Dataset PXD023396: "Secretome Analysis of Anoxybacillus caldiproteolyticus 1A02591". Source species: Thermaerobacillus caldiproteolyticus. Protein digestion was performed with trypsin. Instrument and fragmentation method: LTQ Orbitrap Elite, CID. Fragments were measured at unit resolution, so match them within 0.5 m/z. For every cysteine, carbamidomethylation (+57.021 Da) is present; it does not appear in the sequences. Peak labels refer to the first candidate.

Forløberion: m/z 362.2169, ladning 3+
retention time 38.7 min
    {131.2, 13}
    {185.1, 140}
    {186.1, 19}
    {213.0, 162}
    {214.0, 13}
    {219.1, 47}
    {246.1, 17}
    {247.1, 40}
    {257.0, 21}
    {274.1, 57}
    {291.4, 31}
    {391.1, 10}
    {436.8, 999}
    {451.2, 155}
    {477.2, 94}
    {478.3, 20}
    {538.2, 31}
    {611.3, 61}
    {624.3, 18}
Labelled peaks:
436.8 → y7²⁺
213.0 → b2
185.1 → a2
Putative peptide: VLPETLEKR
Conf.: 0.60
Neutral mass: 1083.629 Da